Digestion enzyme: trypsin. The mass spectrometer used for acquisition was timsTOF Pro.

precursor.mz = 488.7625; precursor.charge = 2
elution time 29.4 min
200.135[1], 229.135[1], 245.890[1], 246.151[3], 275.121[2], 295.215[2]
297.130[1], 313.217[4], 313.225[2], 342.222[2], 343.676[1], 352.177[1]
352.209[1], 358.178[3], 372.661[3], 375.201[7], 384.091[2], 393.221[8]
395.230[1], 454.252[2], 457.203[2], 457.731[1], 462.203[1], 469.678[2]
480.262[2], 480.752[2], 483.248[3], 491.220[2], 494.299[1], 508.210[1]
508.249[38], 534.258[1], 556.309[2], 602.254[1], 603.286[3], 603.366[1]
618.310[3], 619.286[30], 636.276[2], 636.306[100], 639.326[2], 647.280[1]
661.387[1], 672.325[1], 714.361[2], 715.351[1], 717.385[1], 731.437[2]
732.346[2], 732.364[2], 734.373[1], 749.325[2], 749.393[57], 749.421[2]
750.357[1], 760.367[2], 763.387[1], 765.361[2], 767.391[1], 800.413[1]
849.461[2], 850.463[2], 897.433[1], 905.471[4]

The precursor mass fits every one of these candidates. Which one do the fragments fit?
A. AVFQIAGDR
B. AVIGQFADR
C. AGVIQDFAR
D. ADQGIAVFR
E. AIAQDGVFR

C, i.e. AGVIQDFAR. Matches among the b and y ions: 1 for A, 3 for B, 6 for C, 1 for D and 1 for E.

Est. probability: 99%
Fragment annotation: y6 2+ at 375.20; y3 at 393.22; y4-NH3 at 491.22; y4 at 508.25; y5-H2O at 618.31; y5-NH3 at 619.29; y5 at 636.31; y6-NH3 at 732.36; y6 at 749.39; y8 at 905.47